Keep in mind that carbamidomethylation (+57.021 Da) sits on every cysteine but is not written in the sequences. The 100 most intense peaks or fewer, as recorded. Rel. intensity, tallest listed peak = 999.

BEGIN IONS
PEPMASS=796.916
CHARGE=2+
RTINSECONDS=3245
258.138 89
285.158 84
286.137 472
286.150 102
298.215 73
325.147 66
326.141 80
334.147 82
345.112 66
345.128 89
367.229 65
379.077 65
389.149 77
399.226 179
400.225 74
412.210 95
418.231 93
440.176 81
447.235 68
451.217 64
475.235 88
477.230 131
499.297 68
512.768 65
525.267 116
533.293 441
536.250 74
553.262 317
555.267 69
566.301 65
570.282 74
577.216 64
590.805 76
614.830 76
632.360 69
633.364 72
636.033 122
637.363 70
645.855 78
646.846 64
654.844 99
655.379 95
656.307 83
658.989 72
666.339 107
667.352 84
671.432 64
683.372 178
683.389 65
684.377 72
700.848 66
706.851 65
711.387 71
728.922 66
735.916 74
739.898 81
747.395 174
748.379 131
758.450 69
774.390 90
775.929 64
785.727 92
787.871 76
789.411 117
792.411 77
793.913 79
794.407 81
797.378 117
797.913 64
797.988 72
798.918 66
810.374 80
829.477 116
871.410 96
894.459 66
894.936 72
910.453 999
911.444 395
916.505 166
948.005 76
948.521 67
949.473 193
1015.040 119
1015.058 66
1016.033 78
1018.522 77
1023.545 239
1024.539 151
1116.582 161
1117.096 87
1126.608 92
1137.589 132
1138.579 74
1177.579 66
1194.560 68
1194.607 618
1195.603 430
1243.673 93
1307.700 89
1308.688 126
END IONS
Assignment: DGLLGNIYDVGTEVK
Chance of being right: 99%
Not ruled out: none
Modifications: none
Elemental formula: C70H113N17O25
Explained intensity: 40%
Bond coverage: 8 of 14
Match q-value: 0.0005
From protein: Uncharacterized protein (NEF87_000840, A0ABY6HME3)
Position in protein: 113-127
Neutral mass: 1591.817 Da
Identified fragments: y8+ = 910.453; y11+ = 1194.607; b3+ = 286.137; y5+ = 533.293; y11+ M+1 = 1195.603; b6-NH3+ = 553.262; y9+ = 1023.545; b4+ = 399.226; b7+ = 683.372; y7+ = 747.395; y10+ = 1137.589; b7-NH3+ = 666.339; a7+ = 655.379; y12+ = 1307.700; LGN internal = 285.158; b6+ = 570.282; b7+ M+1 = 684.377; y6+ = 632.360; y11-NH3+ = 1177.579

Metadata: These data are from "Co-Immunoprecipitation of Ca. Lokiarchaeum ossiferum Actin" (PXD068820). organism=Candidatus Lokiarchaeum ossiferum. Mild formaldehyde crosslinking, detergent lysis, anti-Lokiactin or IgG magnetic-bead IP; on-bead LysC/trypsin digestion, C18 StageTips; nanoLC (Aurora C18, 60 min gradient) on timsTOF HT in DDA-PASEF mode; FragPipe label-free quantification. Conditions of this sample: material: formaldehyde-crosslinked cell lysate; treatment: IgG beads (control); extract: immunoprecipitation, on-bead digest. Digestion: trypsin. The instrument used was timsTOF HT.